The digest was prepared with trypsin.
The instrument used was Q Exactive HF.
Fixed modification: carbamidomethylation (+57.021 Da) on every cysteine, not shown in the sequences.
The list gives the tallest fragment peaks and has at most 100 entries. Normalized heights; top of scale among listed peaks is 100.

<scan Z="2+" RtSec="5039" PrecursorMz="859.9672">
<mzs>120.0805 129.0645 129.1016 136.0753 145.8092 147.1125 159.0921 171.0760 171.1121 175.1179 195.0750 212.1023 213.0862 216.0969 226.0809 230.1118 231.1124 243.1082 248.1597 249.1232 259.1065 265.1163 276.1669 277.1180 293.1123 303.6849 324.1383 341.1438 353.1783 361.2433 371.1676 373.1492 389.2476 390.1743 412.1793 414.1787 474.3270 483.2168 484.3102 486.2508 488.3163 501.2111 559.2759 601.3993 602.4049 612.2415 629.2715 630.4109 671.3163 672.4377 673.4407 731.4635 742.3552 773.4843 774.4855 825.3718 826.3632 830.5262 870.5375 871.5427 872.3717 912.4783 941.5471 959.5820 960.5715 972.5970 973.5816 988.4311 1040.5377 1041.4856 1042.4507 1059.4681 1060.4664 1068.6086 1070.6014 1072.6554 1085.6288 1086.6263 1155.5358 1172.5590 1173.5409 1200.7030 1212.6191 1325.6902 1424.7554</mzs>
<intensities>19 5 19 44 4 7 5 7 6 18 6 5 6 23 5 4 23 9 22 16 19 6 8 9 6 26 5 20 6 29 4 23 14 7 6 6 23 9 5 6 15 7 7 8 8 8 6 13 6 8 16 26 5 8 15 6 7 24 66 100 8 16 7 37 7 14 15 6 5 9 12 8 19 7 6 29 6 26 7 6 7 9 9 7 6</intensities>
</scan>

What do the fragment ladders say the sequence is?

The precursor at m/z 859.9672, charge 2+, has a neutral mass of 1717.920 Da.

The y series goes from the C-terminus, and its starting value is water plus a proton (19.018):
y1 147.1125: +128.0947 = K
y2 248.1597: +101.0472 = T
y3 361.2433: +113.0836 = L/I
y4 474.3270: +113.0837 = L/I
y? 630.4109: +156.0839 = tentatively R, or G + V, order unknown
y? 731.4635: +101.0526 = T
y? 830.5262: +99.0627 = V
y? 959.5820: +129.0558 = E
y? 1072.6554: +113.0734 = L/I
y? 1200.7030: +128.0476 = Q
Step from the final y ion to the whole peptide (MH+): 518.22 = a gap, left open

Partial sequence: <gap 518.22>QLEVT<gap 156.0839>LLTK. Any L could be I.

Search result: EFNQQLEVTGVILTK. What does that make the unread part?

- EFNQ: calculated 518.213, observed 518.22
- GV: calculated 156.090, observed 156.0839
Whole peptide: calculated 1717.925 Da, measured 1717.920.

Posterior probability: 0.99
Interpreted peaks:
147.1125,y1+
248.1597,y2+
361.2433,y3+
474.3270,y4+
630.4109,y6+
731.4635,y7+
830.5262,y8+
959.5820,y9+
1072.6554,y10+
1200.7030,y11+
277.1180,b2+
129.1016,y1-H2O+
259.1065,b2-H2O+
373.1492,b3-H2O+
501.2111,b4-H2O+
629.2715,b5-H2O+
742.3552,b6-H2O+
872.3717,b7-NH3+
249.1232,a2+
371.1676,int. NQQ
390.1743,int. FNQ
120.0805,immonium F